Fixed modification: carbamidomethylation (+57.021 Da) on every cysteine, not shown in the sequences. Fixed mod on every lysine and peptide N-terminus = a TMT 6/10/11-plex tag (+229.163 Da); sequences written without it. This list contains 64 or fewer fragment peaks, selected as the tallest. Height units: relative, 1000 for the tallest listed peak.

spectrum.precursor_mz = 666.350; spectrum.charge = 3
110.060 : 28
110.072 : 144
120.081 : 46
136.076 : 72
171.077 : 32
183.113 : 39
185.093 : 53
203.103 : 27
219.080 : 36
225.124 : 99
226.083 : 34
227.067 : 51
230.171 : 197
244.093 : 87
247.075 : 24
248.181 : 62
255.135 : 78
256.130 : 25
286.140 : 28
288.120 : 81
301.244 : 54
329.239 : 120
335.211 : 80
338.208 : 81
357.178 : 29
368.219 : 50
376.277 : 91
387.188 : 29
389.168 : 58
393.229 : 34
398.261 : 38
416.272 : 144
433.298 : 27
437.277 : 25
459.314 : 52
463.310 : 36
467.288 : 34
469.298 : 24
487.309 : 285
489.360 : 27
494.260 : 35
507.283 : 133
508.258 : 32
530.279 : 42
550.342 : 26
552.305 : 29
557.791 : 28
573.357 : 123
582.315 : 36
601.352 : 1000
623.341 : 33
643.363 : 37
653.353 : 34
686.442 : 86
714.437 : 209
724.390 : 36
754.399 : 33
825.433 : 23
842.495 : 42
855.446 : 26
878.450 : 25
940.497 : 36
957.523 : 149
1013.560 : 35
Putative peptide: VTGNLQLCGNPS(+79.97)AK (confidence 0.99)
PTMs: phosphorylation on S12; Theoretical neutral mass: 1996.0219 Da; Observed mass: 1996.028 Da
What each peak is:
y1: 376.28
b1: 329.24
b3: 487.31
b4: 601.35
b5: 714.44
b6: 842.50
b3-H2O: 469.30
a1: 301.24
a3: 459.31
a4: 573.36
a5: 686.44
intact tag: 230.17

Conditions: Sample: Mus musculus. Islet proteins digested, TMT labeled, sequential TiO2 enrichment of phosphopeptides and formerly sialylated N-linked glycopeptides; LC-MS/MS on Orbitrap Fusion Lumos and Q Exactive HF. Sample details: strain: C57BL/6J; material: pancreatic islets.